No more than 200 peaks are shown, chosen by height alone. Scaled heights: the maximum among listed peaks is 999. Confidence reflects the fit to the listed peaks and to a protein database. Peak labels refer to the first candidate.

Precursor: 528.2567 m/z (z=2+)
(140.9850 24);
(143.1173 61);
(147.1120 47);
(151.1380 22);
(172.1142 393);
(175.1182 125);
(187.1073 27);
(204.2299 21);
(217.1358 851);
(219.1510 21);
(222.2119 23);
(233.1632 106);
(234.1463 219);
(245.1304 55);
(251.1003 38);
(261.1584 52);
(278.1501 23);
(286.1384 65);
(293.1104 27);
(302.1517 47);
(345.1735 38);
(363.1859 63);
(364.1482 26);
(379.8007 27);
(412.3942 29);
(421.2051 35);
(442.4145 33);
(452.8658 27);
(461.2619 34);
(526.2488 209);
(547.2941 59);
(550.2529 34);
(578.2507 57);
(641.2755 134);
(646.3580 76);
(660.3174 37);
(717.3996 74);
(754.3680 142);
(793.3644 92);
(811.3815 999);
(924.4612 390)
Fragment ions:
mz,ion
147.1120,y1
234.1463,y2
363.1859,y3
526.2488,y4
641.2755,y5
754.3680,y6
811.3815,y7
924.4612,y8
245.1304,b2
302.1517,b3
345.1735,y3-18
793.3644,y7-18
217.1358,a2
286.1384,GLD internal
293.1104,YE internal
First choice: MLGLDYESK
Confidence in the match: confident, 99%
Chemical formula: C46H74N10O16S
Error: -1.6 ppm
Bond coverage: 8 of 8
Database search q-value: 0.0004
Precursor neutral mass: 1054.499 Da

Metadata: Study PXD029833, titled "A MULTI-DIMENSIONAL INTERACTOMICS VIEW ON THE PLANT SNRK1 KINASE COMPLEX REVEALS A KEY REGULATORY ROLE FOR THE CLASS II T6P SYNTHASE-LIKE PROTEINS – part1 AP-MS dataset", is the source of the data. Sample species: Arabidopsis thaliana. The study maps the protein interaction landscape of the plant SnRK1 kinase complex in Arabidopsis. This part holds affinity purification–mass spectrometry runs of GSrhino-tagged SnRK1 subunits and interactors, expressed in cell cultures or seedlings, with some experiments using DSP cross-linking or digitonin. Peptides were produced with trypsin as the protease.